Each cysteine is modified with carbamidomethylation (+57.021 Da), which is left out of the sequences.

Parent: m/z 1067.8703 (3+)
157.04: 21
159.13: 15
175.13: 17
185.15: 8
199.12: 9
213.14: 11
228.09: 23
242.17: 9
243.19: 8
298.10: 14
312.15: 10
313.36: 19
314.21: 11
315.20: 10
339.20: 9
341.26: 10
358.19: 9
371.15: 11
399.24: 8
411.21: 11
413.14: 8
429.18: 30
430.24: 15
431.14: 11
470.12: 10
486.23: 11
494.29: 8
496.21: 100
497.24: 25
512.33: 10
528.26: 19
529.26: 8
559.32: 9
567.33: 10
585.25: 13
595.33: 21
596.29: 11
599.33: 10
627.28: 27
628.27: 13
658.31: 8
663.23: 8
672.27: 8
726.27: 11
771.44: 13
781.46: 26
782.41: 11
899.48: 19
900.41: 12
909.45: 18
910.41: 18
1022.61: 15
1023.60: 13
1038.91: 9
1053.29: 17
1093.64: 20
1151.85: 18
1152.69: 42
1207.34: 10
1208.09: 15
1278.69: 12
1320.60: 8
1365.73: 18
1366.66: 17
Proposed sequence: VGAIEDWQPTPDTDVVISNAALQWVPSHR (very strong, 99%)
Modifications: none
Monoisotopic mass: 3200.5891 Da
Intensity explained: 47%
Backbone bonds with an ion: 18 of 28
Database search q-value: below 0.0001
Residues the ladder does not order: V1-A3, P9-T10, P11-I17, N19-A20
Fragment assignments:
157.04: 21 (b2 or y1-H2O)
159.13: 15 (immonium W)
175.13: 17 (y1)
185.15: 8 (?)
199.12: 9 (?)
213.14: 11 (?)
228.09: 23 (b3)
242.17: 9 (?)
243.19: 8 (?)
298.10: 14 (?)
312.15: 10 (y2)
313.36: 19 (?)
314.21: 11 (?)
315.20: 10 (?)
339.20: 9 (?)
341.26: 10 (b4)
358.19: 9 (?)
371.15: 11 (?)
399.24: 8 (y3)
411.21: 11 (?)
413.14: 8 (?)
429.18: 30 (?)
430.24: 15 (?)
431.14: 11 (?)
470.12: 10 (b5)
486.23: 11 (?)
494.29: 8 (?)
496.21: 100 (y4)
497.24: 25 (y4 iso1)
512.33: 10 (?)
528.26: 19 (?)
529.26: 8 (?)
559.32: 9 (?)
567.33: 10 (b6-H2O)
585.25: 13 (b6)
595.33: 21 (y5)
596.29: 11 (?)
599.33: 10 (?)
627.28: 27 (?)
628.27: 13 (?)
658.31: 8 (?)
663.23: 8 (?)
672.27: 8 (?)
726.27: 11 (?)
771.44: 13 (b7)
781.46: 26 (y6)
782.41: 11 (y6 iso1)
899.48: 19 (b8)
900.41: 12 (b8 iso1)
909.45: 18 (y7)
910.41: 18 (?)
1022.61: 15 (y8)
1023.60: 13 (?)
1038.91: 9 (?)
1053.29: 17 (y19++)
1093.64: 20 (y9)
1151.85: 18 (?)
1152.69: 42 (?)
1207.34: 10 (?)
1208.09: 15 (?)
1278.69: 12 (y11)
1320.60: 8 (?)
1365.73: 18 (y12)
1366.66: 17 (?)

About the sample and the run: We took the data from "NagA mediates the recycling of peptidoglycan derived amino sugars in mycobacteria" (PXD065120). Sample: Mycolicibacterium smegmatis. Experimental condition: material: whole cells; medium: Middlebrook 7H9; time: mid-exponential phase (OD600 0.8); genotype: nagA deletion mutant. Protease: trypsin. Instrument for these spectra: Orbitrap Fusion. The fragment scans are low resolution (about ±0.5 m/z).